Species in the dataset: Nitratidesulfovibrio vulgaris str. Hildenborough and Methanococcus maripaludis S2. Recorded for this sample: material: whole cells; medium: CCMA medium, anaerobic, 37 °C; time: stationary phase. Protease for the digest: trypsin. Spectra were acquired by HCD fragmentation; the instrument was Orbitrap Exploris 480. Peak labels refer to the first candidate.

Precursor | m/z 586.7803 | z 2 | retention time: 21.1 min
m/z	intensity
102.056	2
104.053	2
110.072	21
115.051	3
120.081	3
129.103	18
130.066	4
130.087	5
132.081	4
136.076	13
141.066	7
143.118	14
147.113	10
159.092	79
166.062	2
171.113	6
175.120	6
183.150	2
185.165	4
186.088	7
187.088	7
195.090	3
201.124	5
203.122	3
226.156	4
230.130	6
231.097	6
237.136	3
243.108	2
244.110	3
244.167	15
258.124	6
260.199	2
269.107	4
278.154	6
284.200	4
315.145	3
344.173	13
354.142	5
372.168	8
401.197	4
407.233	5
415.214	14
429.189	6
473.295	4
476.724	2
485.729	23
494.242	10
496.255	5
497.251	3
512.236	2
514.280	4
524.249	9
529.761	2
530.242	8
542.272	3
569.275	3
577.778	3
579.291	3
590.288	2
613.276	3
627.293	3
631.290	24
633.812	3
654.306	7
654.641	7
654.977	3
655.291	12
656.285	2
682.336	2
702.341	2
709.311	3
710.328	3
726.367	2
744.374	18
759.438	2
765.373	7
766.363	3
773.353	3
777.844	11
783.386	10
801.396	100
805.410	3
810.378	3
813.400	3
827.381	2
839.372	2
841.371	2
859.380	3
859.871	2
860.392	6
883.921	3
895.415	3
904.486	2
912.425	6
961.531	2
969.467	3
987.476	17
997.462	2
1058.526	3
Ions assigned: y7+ (801.396) | imm. W (159.092) | y5+ (631.290) | y8-NH3++ (485.729) | imm. H (110.072) | y6+ (744.374) | y1-H2O+ (129.103) | y8+ (987.476) | int. GL-CO (143.118) | y3+ (415.214) | a4+ (344.173) | y8++ (494.242) | y1+ (147.113) | y7-H2O+ (783.386) | y4+ (530.242) | b4+ (372.168) | b3+ (186.088) | b5+ (429.189) | int. GL (171.113) | int. AW-CO (230.130) | y2+ (278.154) | int. AW (258.124) | y1-NH3+ (130.087) | int. TDH (354.142) | a5+ (401.197) | a6+ (514.280) | int. HM (269.107) | int. WG (244.110) | y8-H2O+ (969.467) | b9+ (895.415) | b6+ (542.272) | p-H2O++ (577.778) | int. GAW (315.145) | b2+ (115.051) | y5-H2O+ (613.276) | y4-H2O+ (512.236) | y9++ (529.761) | y6-H2O+ (726.367) | imm. M (104.053)
Matches: {"GGAWGLTDHMK": 0.99}
Calculated monoisotopic mass: 1171.5444 Da; Matched intensity: 65%; Backbone bonds with an ion: 9 of 10; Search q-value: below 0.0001; Neutral mass: 1171.546 Da; Order taken from the database: none